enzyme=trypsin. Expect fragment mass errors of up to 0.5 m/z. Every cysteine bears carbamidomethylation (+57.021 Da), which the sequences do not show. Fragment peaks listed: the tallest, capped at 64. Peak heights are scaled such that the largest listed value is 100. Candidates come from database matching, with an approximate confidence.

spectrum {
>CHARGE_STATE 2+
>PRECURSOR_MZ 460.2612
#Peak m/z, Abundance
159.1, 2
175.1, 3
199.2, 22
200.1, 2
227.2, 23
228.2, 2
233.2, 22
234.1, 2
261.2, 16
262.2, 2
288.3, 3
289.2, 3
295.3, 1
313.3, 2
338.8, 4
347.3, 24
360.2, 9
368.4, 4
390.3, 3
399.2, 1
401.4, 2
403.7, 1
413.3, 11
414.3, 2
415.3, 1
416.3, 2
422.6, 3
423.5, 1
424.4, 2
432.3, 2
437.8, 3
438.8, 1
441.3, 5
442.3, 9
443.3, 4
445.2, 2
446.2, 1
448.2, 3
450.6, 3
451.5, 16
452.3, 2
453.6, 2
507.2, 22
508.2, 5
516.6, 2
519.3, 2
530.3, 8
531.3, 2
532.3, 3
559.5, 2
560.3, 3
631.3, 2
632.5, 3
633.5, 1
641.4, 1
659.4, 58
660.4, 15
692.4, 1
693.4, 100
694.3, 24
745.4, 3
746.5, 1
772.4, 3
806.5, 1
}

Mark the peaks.
y1 +R = 175.1, y2 +N = 289.2, y3 +A = 360.2, y4 +F = 507.2, y5 +W = 693.4, y5^2 = 347.3, b2 +LL = 227.2, b3 +W = 413.3, b4 +F = 560.3, b6 +AN = 745.4, a2 = 199.2, a4 = 532.3, parent-H2O^2 = 451.5, imm. W = 159.1, b3 M+1 = 414.3, y4 M+1 = 508.2, y5 M+1 = 694.3, b6 M+1 = 746.5

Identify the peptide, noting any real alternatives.
LLWFANR
Confidence in the match: secure, 99%